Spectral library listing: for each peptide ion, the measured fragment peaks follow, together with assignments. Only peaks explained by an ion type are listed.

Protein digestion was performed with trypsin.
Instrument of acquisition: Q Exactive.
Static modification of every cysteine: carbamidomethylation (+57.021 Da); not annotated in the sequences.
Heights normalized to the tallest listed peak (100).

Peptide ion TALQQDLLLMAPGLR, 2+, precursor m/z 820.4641
mz 757.4395 intens 100 [y7]
mz 442.2776 intens 92 [y4]
mz 644.3560 intens 86 [y6]
mz 173.0924 intens 83 [b2]
mz 1226.6932 intens 79 [y11]
mz 513.3148 intens 75 [y5]
mz 870.5244 intens 65 [y8]
mz 1098.6342 intens 61 [y10]
mz 242.1502 intens 47 [internal LQ]
mz 983.6078 intens 38 [y9]
mz 145.0975 intens 38 [a2]
mz 175.1192 intens 34 [y1]
mz 286.1765 intens 28 [b3]
mz 257.1242 intens 12 [internal QQ]
mz 1354.7522 intens 12 [y12]
mz 425.2515 intens 11 [y4-NH3]
mz 1209.6665 intens 9 [y11-NH3]
mz 268.1657 intens 8 [b3-H2O]
mz 485.2364 intens 7 [internal LQQD]
mz 357.1772 intens 7 [internal QDL]
mz 370.2078 intens 7 [internal LQQ]
Confidence: secure, 99%

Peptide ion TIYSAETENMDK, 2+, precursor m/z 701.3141
mz 187.1443 intens 100 [a2]
mz 136.0758 intens 37 [immonium Y]
mz 215.1393 intens 26 [b2]
mz 1187.4880 intens 18 [y10]
mz 1024.4260 intens 16 [y9]
mz 937.3920 intens 10 [y8]
mz 737.3139 intens 7 [y6]
mz 507.2235 intens 6 [y4]
mz 866.3561 intens 6 [y7]
mz 251.1025 intens 5 [internal YS]
mz 223.1079 intens 5 [internal YS-CO]
mz 147.1130 intens 5 [y1]
mz 1169.4727 intens 2 [y10-H2O]
mz 262.1401 intens 2 [y2]
mz 393.1805 intens 2 [y3]
mz 1170.4614 intens 2 [y10-NH3]
mz 345.1421 intens 2 [internal TEN]
mz 129.1025 intens 1 [y1-H2O]
Confidence: secure, 99%

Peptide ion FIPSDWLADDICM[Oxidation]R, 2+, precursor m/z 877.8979
mz 300.1190 intens 100 [internal PSD]
mz 233.1650 intens 87 [a2]
mz 896.3607 intens 80 [y7]
mz 832.3611 intens 59 [y7-CH4SO]
mz 486.1985 intens 50 [internal PSDW]
mz 1009.4419 intens 39 [y8]
mz 1430.6313 intens 33 [y12-CH4SO]
mz 945.4445 intens 32 [y8-CH4SO]
mz 1131.5249 intens 28 [y9-CH4SO]
mz 282.1083 intens 26 [internal PSD-H2O]
mz 1494.6302 intens 25 [y12]
mz 175.1191 intens 25 [y1]
mz 710.2964 intens 25 [y5]
mz 599.2839 intens 16 [internal PSDWL]
mz 159.0918 intens 16 [immonium W]
mz 261.1597 intens 14 [b2]
mz 825.3227 intens 14 [y6]
mz 1397.5853 intens 12 [y11]
mz 761.3232 intens 11 [y6-CH4SO]
mz 1195.5194 intens 11 [y9]
mz 482.1849 intens 11 [y3]
mz 646.2963 intens 11 [y5-CH4SO]
Confidence: secure, 99%